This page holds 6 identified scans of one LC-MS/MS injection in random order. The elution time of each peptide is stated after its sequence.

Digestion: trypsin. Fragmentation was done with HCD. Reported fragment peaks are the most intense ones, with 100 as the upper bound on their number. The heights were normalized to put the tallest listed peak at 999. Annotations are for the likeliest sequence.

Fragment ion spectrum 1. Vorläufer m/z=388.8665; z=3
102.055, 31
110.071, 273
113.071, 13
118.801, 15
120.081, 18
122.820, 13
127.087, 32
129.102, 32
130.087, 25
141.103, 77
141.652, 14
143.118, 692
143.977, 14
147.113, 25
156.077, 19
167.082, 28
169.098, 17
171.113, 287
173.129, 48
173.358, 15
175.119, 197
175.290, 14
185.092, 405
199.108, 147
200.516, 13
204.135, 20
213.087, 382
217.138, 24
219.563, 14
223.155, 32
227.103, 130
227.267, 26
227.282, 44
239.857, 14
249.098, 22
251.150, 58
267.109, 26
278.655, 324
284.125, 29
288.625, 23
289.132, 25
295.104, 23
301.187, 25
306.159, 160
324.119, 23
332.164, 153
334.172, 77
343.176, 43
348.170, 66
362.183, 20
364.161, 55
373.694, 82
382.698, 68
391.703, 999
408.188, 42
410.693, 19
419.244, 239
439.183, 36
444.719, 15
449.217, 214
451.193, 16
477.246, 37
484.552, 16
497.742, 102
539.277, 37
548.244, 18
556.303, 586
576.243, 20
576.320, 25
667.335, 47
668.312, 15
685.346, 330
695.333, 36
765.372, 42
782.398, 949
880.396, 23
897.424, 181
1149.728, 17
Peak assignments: y1 +R 175.12; y2 +M 306.16; y3 +L 419.24; y4 +H 556.30; y4(2+) 278.66; y5 +E 685.35; y5(2+) 343.18; y6 +P 782.40; y6(2+) 391.70; y7 +D 897.42; y7(2+) 449.22; y8(2+) +P 497.74; y8(3+) 332.16; b2 +VA 171.11; y2-NH3 289.13; y4-NH3 539.28; y5-H2O 667.34; y5-NH3 668.31; y5-H2O(2+) 334.17; y6-NH3 765.37; y6-H2O(2+) 382.70; y7-NH3 880.40; a2 143.12; AP-CO internal 141.10; AP internal 169.10; PD-CO internal 185.09; PE-CO internal 199.11; PD internal 213.09; HL-CO internal 223.16; PE internal 227.10; EH-H2O internal 249.10; HL internal 251.15; EH internal 267.11; APD internal 284.13; PEH internal 364.16; PDPE internal 439.18; PEHL internal 477.25; PDPEH internal 576.24; imm(E) 102.06; imm(H) 110.07
Plausible peptides: {"VAPDPEHLMR": "99%"}
Eluted at 21.1 min

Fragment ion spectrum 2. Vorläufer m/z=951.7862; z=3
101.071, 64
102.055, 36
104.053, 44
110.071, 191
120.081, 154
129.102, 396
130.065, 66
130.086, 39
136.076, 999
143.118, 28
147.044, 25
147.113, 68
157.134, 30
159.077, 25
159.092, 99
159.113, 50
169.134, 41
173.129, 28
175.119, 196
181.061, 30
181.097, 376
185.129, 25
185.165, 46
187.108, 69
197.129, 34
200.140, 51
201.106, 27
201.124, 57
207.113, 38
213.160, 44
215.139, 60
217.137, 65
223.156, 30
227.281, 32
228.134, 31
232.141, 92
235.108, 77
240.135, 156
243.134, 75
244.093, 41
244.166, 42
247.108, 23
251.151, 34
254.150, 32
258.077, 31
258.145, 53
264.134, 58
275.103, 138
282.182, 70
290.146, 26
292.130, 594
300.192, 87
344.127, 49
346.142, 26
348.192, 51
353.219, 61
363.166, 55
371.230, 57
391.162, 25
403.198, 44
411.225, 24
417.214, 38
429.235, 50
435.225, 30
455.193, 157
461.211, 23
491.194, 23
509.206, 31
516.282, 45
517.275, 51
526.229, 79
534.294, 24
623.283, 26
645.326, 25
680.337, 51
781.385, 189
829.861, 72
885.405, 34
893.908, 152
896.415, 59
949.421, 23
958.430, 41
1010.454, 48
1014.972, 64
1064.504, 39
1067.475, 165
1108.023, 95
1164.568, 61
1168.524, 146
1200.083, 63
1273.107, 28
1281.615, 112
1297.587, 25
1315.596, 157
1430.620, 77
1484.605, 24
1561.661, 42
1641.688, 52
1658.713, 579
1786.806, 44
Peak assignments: y1 +R 175.12; y2 +D 290.15; y4 +NL 517.28; y5 +Y 680.34; y6 +T 781.39; y7 +D 896.42; y8 +N 1010.45; y9 +G 1067.48; y10 +T 1168.52; y11 +F 1315.60; y12 +D 1430.62; y13 +M 1561.66; y14 +P 1658.71; y14(2+) 829.86; y15 +K 1786.81; y15(2+) 893.91; y16(2+) +E 958.43; y17(2+) +L 1014.97; y18(2+) +V 1064.50; y19(2+) +S 1108.02; y20(2+) +L 1164.57; y21(2+) +A 1200.08; y22(2+) +Y 1281.62; b2 +YQ 292.13; b3 +Y 455.19; b4 +A 526.23; y11-H2O 1297.59; y14-NH3 1641.69; y16-H2O(2+) 949.42; y22-NH3(2+) 1273.11; b2-NH3 275.10; b4-NH3 509.21; a2 264.13; AL-CO internal 157.13; TG internal 159.08; SV-CO internal 159.11; LS-CO internal 173.13; AL internal 185.13; VL-CO internal 185.17; SV internal 187.11; NL-CO internal 200.14; LS internal 201.12; YA-CO internal 207.11; VL internal 213.16; LE-CO internal 215.14; NL internal 228.13; YA internal 235.11; EK-H2O internal 240.14; LE internal 243.13; EK internal 258.15; LSV-H2O internal 282.18; LSV internal 300.19; PMD internal 344.13; YAL internal 348.19; LEK-H2O internal 353.22; QYA internal 363.17; LEK internal 371.23; SVLE internal 429.24; YALS internal 435.23; PMDF internal 491.19; imm(Q) 101.07; imm(E) 102.06; imm(M) 104.05; imm(F) 120.08; imm(Y) 136.08
Plausible peptides: {"YQYALSVLEKPMDFTGNDTYNLDR": "99%"}
Eluted at 65.3 min

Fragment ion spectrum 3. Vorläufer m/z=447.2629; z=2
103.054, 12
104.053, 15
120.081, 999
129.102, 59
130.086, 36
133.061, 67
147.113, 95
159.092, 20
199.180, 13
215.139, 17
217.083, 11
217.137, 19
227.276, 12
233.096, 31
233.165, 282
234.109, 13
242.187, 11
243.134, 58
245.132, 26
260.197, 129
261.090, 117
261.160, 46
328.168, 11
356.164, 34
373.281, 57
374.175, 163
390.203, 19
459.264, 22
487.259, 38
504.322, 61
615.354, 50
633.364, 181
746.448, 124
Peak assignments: y1 +K 147.11; y2 +L 260.20; y3 +L 373.28; y4 +M 504.32; y5 +E 633.36; y6 +L 746.45; b2 +FL 261.16; b3 +E 390.20; y1-H2O 129.10; y1-NH3 130.09; y2-H2O 242.19; y5-H2O 615.35; a2 233.17; LE-CO internal 215.14; ML-CO internal 217.14; EM-CO internal 233.10; LE internal 243.13; ML internal 245.13; EM internal 261.09; LEM-H2O internal 356.16; LEM internal 374.18; LEML internal 487.26; imm(M) 104.05; imm(F) 120.08
Plausible peptides: {"FLEMLLK": "99%"}
Eluted at 54.1 min

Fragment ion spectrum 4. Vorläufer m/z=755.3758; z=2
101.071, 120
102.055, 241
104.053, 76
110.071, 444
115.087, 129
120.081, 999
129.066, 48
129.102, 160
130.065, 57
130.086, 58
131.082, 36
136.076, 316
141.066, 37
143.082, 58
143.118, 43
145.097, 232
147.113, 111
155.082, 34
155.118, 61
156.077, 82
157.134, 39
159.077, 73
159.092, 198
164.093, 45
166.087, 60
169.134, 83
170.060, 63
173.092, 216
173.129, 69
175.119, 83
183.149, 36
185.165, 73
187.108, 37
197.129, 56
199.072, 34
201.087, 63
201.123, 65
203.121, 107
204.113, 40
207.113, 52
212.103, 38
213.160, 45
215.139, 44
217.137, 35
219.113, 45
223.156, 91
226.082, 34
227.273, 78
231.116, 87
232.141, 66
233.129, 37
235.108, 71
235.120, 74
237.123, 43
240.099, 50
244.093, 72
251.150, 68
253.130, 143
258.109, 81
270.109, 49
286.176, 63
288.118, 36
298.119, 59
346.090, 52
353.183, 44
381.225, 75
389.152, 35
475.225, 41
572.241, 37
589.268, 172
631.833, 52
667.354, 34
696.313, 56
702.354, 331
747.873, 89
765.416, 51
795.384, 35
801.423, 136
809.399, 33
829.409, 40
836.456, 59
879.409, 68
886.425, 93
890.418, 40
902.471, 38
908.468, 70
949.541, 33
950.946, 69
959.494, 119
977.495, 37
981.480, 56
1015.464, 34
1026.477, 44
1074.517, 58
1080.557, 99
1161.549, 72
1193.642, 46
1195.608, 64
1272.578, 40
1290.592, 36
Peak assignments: y1 +K 147.11; y7 765.42; y8 +A 836.46; y9 +L 949.54; y11 +DM 1195.61; y1-H2O 129.10; y1-NH3 130.09; b2-NH3 298.12; imm(Q) 101.07; imm(E) 102.06; imm(M) 104.05; imm(F) 120.08; imm(W) 159.09
Plausible peptides: {"WQDMLAFAAEVTK": "99%"}
Eluted at 68.7 min

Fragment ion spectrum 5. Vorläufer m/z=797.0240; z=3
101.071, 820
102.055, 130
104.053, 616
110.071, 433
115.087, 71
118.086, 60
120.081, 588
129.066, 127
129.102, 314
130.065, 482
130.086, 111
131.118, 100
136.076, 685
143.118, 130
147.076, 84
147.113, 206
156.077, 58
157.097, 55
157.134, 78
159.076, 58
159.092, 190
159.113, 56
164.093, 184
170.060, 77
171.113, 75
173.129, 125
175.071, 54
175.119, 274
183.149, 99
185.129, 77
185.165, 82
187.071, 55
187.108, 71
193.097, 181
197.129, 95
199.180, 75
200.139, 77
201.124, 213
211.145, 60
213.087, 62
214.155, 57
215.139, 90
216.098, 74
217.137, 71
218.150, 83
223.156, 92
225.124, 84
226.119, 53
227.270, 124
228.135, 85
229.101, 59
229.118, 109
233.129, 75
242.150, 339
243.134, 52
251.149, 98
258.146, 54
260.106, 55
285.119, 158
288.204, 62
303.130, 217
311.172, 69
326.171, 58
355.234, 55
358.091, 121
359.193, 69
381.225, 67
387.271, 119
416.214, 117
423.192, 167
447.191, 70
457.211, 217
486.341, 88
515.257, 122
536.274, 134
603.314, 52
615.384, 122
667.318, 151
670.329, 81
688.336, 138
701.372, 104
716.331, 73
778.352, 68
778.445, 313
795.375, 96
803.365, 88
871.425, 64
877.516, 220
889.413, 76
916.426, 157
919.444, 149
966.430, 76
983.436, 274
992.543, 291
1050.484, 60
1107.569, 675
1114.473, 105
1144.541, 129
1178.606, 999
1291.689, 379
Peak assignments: y1 +K 147.11; y3 +M[Oxidation]E 423.19; y4 +L 536.27; y5 +M 667.32; y6 +Q 795.38; y8 +GM 983.44; y9 +M 1114.47; b2 +LQ 242.15; b3 +L 355.23; b6 +SMD 688.34; b8 +PM 916.43; b10 +LD 1144.54; y1-H2O 129.10; y1-NH3 130.09; y2-H2O 258.15; y3-CH4SO 359.19; y5-CH4SO 603.31; y6-NH3 778.35; y8-CH4SO 919.44; y9-CH4SO 1050.48; b2-NH3 225.12; b6-H2O 670.33; a2 214.16; imm(Q) 101.07; imm(E) 102.06; imm(M) 104.05
Plausible peptides: {"LQLSMDPMLDMMGMQMLM[Oxidation]EK": "99%"}
Eluted at 84.9 min

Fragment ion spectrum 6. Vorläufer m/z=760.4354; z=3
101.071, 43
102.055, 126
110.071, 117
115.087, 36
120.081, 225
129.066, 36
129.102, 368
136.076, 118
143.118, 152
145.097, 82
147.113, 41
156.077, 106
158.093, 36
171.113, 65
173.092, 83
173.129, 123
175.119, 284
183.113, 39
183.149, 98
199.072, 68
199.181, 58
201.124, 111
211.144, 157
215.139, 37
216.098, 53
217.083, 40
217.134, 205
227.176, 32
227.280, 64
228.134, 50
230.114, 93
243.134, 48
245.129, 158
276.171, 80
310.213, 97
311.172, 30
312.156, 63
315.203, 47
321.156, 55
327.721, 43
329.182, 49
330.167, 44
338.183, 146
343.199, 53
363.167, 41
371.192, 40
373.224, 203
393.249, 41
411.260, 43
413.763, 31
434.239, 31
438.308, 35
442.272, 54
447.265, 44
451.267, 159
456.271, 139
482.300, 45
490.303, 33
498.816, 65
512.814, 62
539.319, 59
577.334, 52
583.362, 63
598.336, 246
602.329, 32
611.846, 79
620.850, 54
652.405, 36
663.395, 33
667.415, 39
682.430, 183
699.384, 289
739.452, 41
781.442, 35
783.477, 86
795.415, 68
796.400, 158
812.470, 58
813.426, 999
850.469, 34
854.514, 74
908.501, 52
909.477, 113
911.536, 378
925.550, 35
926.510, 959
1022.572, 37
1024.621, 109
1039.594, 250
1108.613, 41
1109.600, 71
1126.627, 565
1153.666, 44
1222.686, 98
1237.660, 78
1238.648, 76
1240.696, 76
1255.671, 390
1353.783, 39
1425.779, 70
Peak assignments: y1 +R 175.12; y2 +Y 338.18; y3 +L 451.27; y4 +F 598.34; y5 +T 699.38; y6 +N 813.43; y7 +L 926.51; y8 +L 1039.59; y9 +S 1126.63; y10 +E 1255.67; y12 +GI 1425.78; b2 +PF 245.13; b3 +K 373.22; b5 +PL 583.36; b6 +V 682.43; b7 +T 783.48; b8 +A 854.51; b9 +G 911.54; b9(2+) 456.27; b10 +I 1024.62; b10(2+) 512.81; b11 +E 1153.67; b11(2+) 577.33; b12 +S 1240.70; b12(2+) 620.85; b13 +L 1353.78; y1-NH3 158.09; y2-NH3 321.16; y3-NH3 434.24; y6-H2O 795.42; y6-NH3 796.40; y7-H2O 908.50; y7-NH3 909.48; y8-NH3 1022.57; y9-H2O 1108.61; y9-NH3 1109.60; y10-H2O 1237.66; y10-NH3 1238.65; b9-H2O(2+) 447.27; b12-H2O 1222.69; b12-H2O(2+) 611.85; a2 217.13; AG-CO internal 101.07; AG internal 129.07; GI-CO internal 143.12; TA-CO internal 145.10; GI internal 171.11; TA internal 173.09; VT-CO internal 173.13; VT-H2O internal 183.11; PL-CO internal 183.15; ES-H2O internal 199.07; LL-CO internal 199.18; VT internal 201.12; PL internal 211.14; IE-CO internal 215.14; NT internal 216.10; ES internal 217.08; LL internal 227.18; LN internal 228.13; TAG internal 230.11; IE internal 243.13; FK internal 276.17; PLV internal 310.21; LNT-H2O internal 311.17; IES-H2O internal 312.16; LNT internal 329.18; IES internal 330.17; TAGI internal 343.20; NTF internal 363.17; AGIE internal 371.19; PLVT internal 411.26; KPLV internal 438.31; PLVTA internal 482.30; PLVTAG internal 539.32; imm(E) 102.06; imm(F) 120.08; imm(Y) 136.08
Plausible peptides: {"PFKPLVTAGIESLLNTFLYR": "99%"}
Eluted at 88.6 min